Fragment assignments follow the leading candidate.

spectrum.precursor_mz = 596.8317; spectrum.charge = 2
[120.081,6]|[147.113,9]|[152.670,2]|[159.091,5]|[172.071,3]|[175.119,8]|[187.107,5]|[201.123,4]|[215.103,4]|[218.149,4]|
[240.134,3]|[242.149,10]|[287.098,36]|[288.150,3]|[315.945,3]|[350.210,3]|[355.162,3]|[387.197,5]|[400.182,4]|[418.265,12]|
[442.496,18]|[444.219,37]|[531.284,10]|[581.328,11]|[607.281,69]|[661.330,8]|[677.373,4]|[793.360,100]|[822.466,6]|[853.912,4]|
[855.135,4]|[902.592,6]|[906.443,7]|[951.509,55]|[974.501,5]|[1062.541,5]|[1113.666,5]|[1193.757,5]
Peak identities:
147.113	y1+ +K
218.149	y2+ +A
418.265	y4+ +SL
581.328	y5+ +Y
822.466	y7+ +QL
951.509	y8+ +E
242.149	b2+ +IQ
201.123	y2-NH3+
1062.541	y9-NH3+
531.284	y9-H2O++
Match: IQEQLYSLAK
Reliability: 0.99
PTMs: none
Mass error: -0.9 ppm
Intensity explained: 26%
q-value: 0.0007
Precursor neutral mass: 1191.649 Da

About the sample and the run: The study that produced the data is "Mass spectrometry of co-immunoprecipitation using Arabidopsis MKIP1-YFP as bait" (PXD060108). The sample was prepared from Arabidopsis thaliana. Digestion of the proteins employed trypsin. MS used: Q Exactive. Fragment peaks have been charge-reduced to 1+ wherever their charge could be determined.